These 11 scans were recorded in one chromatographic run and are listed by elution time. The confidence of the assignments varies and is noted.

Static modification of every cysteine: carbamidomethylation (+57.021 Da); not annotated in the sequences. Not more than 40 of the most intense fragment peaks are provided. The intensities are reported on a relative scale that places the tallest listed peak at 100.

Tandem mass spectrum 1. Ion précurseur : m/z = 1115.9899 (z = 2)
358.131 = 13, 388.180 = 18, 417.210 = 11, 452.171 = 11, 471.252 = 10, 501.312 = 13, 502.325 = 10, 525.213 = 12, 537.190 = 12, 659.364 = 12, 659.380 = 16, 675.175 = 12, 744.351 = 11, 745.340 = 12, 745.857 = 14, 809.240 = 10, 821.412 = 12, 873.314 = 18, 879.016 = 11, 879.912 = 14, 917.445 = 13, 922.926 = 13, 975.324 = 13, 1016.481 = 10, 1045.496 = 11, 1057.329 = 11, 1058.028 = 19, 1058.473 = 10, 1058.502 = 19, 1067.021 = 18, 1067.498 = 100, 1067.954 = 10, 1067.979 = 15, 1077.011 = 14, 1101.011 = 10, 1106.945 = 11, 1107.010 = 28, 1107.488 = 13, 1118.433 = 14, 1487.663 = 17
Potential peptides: {"SNVSSPATPTASSSSSTT(ph)PTRK": "20%", "SNVSSPATPTASSSSS(ph)TTPTRK": "10%", "SNVSSPATPTASSSS(ph)STTPTRK": "10%", "SNVSSPATPTASSS(ph)SSTTPTRK": "5%", "none of these": "55%"}
Matched peaks, assuming the first: 388.180 b4, 501.312 y4, 744.351 b8, 1067.021 parent-H3PO4++, 1107.010 parent-H2O++, 1107.488 parent-NH3++, 1487.663 y14

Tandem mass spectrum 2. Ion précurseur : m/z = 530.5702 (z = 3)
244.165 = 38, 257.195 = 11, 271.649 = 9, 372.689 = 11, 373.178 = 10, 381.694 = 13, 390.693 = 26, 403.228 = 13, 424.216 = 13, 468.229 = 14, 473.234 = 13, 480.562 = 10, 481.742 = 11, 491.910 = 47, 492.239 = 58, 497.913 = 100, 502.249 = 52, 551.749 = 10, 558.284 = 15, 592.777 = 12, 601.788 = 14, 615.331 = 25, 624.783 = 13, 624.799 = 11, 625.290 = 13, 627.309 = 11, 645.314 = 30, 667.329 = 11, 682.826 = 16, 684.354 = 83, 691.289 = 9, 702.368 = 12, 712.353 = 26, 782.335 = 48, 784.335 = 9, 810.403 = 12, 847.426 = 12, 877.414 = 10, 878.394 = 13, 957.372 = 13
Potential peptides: {"KKDEGSYS(ph)LEEPK": "80%", "KKDEGS(ph)YSLEEPK": "20%"}
Matched peaks, assuming the first: 244.165 y2, 257.195 b2, 424.216 y7-H3PO4++, 497.913 parent-H3PO4+++, 502.249 y4, 558.284 b5, 615.331 y5, 624.783 b11-H3PO4++, 625.290 b11-H3PO4++ isotope, 627.309 b6-H2O, 645.314 b6, 684.354 y6-H3PO4, 782.335 y6, 847.426 y7-H3PO4, 877.414 b8-H3PO4, 957.372 b8-H2O

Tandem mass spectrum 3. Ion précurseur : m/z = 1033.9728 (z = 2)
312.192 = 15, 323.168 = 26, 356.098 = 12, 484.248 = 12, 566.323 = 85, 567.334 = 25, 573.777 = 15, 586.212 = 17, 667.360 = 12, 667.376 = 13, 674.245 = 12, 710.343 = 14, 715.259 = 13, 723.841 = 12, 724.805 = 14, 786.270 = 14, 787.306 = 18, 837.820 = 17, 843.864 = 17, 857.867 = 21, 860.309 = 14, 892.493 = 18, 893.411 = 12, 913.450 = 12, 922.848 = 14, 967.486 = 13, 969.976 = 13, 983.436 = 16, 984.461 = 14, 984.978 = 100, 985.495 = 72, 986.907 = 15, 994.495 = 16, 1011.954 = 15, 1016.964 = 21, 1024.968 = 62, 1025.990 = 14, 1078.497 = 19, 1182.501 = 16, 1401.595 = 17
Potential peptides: {"ETPRPEGGS(ph)PSPAGTPPQPK": "50%", "ETPRPEGGSPS(ph)PAGTPPQPK": "40%"}
Matched peaks, assuming the first: 323.168 internal PPQ, 484.248 b4, 566.323 y5, 667.376 y6, 710.343 b6, 892.493 y9, 893.411 b9-H3PO4, 984.978 parent-H3PO4++, 1024.968 parent-H2O++

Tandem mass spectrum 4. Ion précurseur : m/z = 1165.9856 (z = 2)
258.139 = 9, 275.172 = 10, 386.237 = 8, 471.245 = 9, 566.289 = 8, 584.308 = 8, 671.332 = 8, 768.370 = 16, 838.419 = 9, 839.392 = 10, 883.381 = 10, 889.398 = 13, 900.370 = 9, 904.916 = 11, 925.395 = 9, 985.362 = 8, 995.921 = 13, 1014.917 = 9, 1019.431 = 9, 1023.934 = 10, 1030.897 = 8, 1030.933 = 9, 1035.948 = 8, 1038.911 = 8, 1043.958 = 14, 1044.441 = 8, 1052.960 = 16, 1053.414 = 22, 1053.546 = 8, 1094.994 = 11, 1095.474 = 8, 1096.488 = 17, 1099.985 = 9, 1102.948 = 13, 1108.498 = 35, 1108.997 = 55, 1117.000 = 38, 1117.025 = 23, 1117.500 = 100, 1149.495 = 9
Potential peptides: {"KPS(ph)TTSSGKYEDSDGCYLQK": "25%", "KPSTTSS(ph)GKYEDSDGCYLQK": "15%", "KPSTTSSGKYEDS(ph)DGCYLQK": "15%", "KPSTTS(ph)SGKYEDSDGCYLQK": "15%", "none of these": "30%"}
Matched peaks, assuming the first: 275.172 y2, 584.308 b6-H3PO4, 671.332 b7-H3PO4, 768.370 y6, 883.381 y7, 1043.958 b19-H3PO4++, 1052.960 y19-H3PO4++, 1053.414 y18++, 1117.000 parent-H3PO4++, 1117.500 b10

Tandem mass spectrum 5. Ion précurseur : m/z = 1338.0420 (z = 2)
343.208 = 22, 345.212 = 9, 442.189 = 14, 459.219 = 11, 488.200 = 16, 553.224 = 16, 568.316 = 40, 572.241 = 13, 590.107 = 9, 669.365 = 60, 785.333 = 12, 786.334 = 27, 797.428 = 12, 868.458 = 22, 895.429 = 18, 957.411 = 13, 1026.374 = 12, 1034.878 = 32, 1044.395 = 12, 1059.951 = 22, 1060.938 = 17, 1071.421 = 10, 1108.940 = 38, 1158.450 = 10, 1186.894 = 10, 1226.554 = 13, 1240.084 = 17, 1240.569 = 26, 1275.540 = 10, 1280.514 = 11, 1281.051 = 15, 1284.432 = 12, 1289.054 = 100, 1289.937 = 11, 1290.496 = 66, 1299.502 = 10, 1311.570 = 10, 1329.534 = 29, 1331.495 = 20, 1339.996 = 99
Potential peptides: {"SASNVPS(ph)GKS(ph)TDEEEEAQTPQAPR": "35%", "SASNVPSGKS(ph)T(ph)DEEEEAQTPQAPR": "30%", "SASNVPS(ph)GKST(ph)DEEEEAQTPQAPR": "25%"}
Matched peaks, assuming the first: 343.208 y3, 442.189 b5-NH3, 459.219 b5, 568.316 y5, 669.365 y6, 797.428 y7, 868.458 y8, 1059.951 y19-H3PO4++, 1108.940 y19++, 1289.054 parent-H3PO4++, 1329.534 parent-NH3++

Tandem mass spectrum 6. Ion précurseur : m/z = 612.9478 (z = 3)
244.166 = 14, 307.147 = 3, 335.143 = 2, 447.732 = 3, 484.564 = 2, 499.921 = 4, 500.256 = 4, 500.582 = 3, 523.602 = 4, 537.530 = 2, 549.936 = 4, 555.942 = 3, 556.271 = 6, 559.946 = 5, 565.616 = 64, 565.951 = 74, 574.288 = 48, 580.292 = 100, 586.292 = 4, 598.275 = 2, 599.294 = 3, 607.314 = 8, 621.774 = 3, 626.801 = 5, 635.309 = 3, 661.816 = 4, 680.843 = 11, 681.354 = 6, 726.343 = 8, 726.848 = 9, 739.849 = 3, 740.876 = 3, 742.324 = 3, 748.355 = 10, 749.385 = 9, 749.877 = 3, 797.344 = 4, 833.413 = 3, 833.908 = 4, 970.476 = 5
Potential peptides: {"TS(ph)AHFYRPAGAAGPEPK": "60%", "T(ph)SAHFYRPAGAAGPEPK": "30%"}
Matched peaks, assuming the first: 244.166 y2, 447.732 y10++, 499.921 y14+++, 500.256 y14+++ isotope, 523.602 y15+++, 580.292 parent-H3PO4+++, 607.314 y12++, 635.309 b13-H3PO4++, 680.843 y13++, 740.876 y14-NH3++, 748.355 b15-H3PO4++, 749.385 y14++, 797.344 b15++

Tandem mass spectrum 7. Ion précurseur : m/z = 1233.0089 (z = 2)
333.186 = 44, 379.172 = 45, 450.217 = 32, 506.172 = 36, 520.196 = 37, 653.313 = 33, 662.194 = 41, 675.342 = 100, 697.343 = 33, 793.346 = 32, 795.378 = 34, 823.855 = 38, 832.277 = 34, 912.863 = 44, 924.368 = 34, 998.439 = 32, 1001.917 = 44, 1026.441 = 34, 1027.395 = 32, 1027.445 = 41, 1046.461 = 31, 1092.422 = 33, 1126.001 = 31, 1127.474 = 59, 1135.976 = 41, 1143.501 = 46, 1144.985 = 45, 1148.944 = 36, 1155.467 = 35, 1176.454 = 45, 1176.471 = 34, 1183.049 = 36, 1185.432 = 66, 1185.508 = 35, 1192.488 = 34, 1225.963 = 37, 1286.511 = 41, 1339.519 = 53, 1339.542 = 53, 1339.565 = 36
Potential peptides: {"YLAEDSNM(ox)SVPSEPSS(ph)PQSSTR": "70%", "YLAEDSNM(ox)SVPSEPS(ph)SPQSSTR": "15%", "none of these": "15%"}
Matched peaks, assuming the first: 675.342 y6, 793.346 b7, 1026.441 y9, 1027.395 b9, 1027.445 y9 isotope, 1155.467 y10, 1339.542 y12

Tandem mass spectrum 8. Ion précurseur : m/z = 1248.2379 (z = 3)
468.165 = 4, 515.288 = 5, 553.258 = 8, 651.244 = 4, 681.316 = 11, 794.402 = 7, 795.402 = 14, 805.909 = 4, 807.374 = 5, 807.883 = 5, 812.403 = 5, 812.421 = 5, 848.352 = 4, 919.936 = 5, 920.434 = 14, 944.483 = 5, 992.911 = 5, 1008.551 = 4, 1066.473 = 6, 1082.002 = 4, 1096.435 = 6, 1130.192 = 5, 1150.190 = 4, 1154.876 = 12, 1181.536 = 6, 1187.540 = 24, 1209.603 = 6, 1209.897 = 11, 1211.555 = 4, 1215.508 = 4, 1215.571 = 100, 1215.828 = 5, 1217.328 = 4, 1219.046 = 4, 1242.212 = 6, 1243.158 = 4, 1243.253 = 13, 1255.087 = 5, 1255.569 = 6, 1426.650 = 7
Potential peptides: {"LSS(ph)GPEQITLEASSTEGHPGAPSPQHTDQTEAFQK": "20%", "LS(ph)SGPEQITLEASSTEGHPGAPSPQHTDQTEAFQK": "20%", "LSSGPEQITLEASS(ph)TEGHPGAPSPQHTDQTEAFQK": "5%", "none of these": "55%"}
Matched peaks, assuming the first: 553.258 b6-H3PO4, 651.244 b6, 681.316 b7-H3PO4, 794.402 b8-H3PO4, 807.374 y14++, 919.936 y17++, 992.911 b19-NH3++, 1008.551 b10-H3PO4, 1181.536 y33+++, 1187.540 y10-NH3, 1215.571 parent-H3PO4+++, 1219.046 y23++, 1242.212 parent-H2O+++

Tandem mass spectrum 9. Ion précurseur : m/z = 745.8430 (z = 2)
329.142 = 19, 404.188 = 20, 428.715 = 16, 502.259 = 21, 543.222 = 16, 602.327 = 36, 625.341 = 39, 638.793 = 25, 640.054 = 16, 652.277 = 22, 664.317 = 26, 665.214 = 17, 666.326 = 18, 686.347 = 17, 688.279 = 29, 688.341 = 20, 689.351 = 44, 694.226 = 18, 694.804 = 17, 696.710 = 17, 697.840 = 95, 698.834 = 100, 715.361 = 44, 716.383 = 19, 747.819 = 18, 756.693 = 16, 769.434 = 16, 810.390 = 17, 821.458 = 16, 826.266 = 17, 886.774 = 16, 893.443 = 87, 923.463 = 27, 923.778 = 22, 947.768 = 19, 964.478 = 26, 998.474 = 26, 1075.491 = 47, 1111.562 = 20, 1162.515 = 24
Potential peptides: {"DVNSSS(ph)PVM(ox)LAFK": "70%", "DVNSS(ph)SPVM(ox)LAFK": "20%"}
Matched peaks, assuming the first: 329.142 b3, 625.341 y5, 638.793 y11++, 821.458 y7, 1075.491 y9, 1162.515 y10

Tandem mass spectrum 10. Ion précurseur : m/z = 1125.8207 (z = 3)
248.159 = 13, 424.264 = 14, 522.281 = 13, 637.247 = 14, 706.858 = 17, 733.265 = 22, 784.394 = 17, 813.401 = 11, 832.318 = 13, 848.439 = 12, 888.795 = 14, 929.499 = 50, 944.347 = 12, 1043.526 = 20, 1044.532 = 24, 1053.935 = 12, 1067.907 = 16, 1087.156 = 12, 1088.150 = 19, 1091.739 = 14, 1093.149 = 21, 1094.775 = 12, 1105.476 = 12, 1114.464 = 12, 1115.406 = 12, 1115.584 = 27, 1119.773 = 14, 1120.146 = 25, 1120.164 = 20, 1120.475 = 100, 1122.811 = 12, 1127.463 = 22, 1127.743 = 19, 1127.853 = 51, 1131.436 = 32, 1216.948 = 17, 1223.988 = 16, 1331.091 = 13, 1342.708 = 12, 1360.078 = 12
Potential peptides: {"ENDPM(ox)DSHQSQES(ph)PNLENIANPLEENVTK": "45%", "ENDPM(ox)DSHQS(ph)QESPNLENIANPLEENVTK": "10%", "ENDPM(ox)DS(ph)HQSQESPNLENIANPLEENVTK": "5%", "none of these": "40%"}
Matched peaks, assuming the first: 248.159 y2, 522.281 y9++, 929.499 y8, 944.347 b16-H2O++, 1043.526 y9, 1044.532 y9 isotope, 1093.149 parent-H3PO4+++, 1120.146 parent-NH3+++, 1131.436 b19++, 1223.988 b21++

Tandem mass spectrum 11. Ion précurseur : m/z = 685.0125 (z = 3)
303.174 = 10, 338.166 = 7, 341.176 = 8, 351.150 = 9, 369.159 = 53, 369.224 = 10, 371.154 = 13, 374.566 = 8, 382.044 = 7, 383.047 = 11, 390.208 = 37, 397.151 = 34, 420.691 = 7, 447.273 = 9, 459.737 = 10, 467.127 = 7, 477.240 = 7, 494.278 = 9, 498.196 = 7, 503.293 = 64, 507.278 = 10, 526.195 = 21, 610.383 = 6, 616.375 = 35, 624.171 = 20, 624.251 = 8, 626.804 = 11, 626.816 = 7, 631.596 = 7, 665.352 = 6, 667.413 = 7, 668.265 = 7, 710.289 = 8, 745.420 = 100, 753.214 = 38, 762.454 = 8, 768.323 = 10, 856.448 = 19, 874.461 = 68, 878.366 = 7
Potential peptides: {"TPALAALAALGAPGPAPTAASS(ph)P": "35%", "TPALAALAALGAPGPAPTAAS(ph)SP": "15%", "TPALAALAALGAPGPAPT(ph)AASSP": "10%", "none of these": "40%"}
Matched peaks, assuming the first: 710.289 y7, 762.454 b9-H2O, 878.366 y9

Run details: The sample material stems from Homo sapiens. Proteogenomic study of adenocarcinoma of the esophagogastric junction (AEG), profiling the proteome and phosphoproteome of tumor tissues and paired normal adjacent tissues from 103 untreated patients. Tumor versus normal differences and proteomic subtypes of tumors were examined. Digest: trypsin. What were the spectra measured on? autoflex.